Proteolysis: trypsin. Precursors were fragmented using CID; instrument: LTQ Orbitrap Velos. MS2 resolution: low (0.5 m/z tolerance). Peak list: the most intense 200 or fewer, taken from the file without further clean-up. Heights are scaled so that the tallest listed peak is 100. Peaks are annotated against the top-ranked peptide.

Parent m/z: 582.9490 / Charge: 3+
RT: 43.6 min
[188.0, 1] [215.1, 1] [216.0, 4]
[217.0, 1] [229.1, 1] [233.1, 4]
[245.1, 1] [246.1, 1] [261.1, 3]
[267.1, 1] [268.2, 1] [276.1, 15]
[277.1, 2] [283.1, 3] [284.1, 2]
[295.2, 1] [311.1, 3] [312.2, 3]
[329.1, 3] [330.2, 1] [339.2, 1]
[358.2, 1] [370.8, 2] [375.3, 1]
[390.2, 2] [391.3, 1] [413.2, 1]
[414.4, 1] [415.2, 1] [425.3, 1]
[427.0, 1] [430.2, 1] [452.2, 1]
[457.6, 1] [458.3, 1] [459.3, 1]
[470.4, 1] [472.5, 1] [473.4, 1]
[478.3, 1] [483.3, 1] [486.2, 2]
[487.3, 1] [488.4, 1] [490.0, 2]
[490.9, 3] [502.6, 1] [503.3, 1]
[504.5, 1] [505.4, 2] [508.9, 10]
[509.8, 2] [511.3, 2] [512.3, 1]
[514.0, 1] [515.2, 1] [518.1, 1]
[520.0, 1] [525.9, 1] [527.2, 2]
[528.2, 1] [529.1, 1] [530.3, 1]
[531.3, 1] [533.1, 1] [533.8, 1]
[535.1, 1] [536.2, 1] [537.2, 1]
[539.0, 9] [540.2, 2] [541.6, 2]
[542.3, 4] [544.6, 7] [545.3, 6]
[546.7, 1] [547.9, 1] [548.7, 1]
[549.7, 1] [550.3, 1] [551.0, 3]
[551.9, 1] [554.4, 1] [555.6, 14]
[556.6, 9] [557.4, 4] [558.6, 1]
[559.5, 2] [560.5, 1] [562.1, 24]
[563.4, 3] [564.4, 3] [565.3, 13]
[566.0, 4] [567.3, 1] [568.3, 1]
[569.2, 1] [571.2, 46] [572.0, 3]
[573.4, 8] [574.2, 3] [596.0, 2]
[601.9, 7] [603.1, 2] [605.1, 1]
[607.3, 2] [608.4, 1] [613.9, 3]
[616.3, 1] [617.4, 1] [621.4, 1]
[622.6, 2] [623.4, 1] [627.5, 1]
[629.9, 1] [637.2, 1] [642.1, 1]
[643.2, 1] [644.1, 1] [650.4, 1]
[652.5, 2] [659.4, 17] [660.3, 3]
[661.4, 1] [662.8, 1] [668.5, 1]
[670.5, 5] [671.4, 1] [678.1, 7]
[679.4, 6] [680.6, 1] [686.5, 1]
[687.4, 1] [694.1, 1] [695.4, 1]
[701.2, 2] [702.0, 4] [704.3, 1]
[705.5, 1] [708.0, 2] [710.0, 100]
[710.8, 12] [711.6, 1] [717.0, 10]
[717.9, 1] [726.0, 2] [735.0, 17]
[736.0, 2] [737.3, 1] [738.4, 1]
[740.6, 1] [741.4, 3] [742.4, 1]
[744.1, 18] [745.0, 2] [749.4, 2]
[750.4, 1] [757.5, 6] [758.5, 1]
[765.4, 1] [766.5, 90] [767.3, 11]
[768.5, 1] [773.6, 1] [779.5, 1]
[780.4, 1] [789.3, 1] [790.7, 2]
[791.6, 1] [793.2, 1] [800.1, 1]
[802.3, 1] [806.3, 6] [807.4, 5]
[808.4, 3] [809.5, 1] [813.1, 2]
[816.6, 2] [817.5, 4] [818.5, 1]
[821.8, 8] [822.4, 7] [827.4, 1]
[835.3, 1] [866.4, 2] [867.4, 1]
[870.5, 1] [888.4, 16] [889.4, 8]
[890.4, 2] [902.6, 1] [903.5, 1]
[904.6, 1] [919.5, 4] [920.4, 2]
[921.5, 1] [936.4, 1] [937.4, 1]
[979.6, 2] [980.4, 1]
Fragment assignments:
  601.9 y10²⁺
  659.4 y11²⁺
  710.0 y12²⁺
  766.5 y13²⁺
  329.1 b3
  545.3 b5
  311.1 b3-H2O
Candidate: NTLTDDM(+15.99)LSHDITVR, high
Modifications: oxidation on M7
Explained intensity: 30%
Cleavages seen: 4 of 14
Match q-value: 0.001
Precursor neutral mass: 1745.825 Da
Stretches of unproven order: N1-T2, D6-R15